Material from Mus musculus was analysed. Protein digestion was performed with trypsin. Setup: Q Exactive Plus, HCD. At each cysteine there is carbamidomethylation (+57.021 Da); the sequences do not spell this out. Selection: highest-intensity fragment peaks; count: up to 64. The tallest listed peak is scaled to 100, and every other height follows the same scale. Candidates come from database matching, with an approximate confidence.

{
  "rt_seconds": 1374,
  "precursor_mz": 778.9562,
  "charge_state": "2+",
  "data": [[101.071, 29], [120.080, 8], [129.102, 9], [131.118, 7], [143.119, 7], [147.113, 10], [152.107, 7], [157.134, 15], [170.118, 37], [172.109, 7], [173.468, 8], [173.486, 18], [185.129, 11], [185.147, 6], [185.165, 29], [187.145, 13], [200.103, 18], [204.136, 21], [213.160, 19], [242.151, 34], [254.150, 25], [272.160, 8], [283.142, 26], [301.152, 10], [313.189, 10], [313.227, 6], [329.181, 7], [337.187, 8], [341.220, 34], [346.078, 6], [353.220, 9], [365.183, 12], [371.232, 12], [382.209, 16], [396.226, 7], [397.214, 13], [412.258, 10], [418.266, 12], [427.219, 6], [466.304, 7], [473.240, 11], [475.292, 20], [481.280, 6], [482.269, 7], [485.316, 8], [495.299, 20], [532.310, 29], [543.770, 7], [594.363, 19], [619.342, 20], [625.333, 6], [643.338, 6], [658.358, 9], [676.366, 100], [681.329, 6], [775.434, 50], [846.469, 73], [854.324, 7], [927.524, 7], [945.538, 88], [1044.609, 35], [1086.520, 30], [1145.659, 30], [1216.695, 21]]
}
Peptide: VLQATVVAVGSGGK(hib)GK
Posterior probability: 90%
Modified residues: hydroxyisobutyrylation on K14 | Residues whose order the peaks leave open: V1-L2
Peak annotations: {"y1": 147.11, "y2": 204.14, "y3": 418.27, "y4": 475.29, "y5": 532.31, "y6": 619.34, "y7": 676.37, "y8": 775.43, "y9": 846.47, "y10": 945.54, "y11": 1044.61, "y12": 1145.66, "y13": 1216.70, "b2": 213.16, "b3": 341.22, "b4": 412.26, "y1-H2O": 129.10, "y7-H2O": 658.36, "y10-H2O": 927.52, "b5-H2O": 495.30, "b6-H2O": 594.36, "a2": 185.17, "a3": 313.23, "int(QA-CO)": 172.11, "int(QA)": 200.10, "int(LQ)": 242.15, "int(GK(hib))": 272.16, "int(QAT-H2O)": 283.14, "int(QAT)": 301.15, "int(LQA)": 313.19, "int(GGK(hib))": 329.18, "int(ATVV)": 371.23, "imm. Q": 101.07}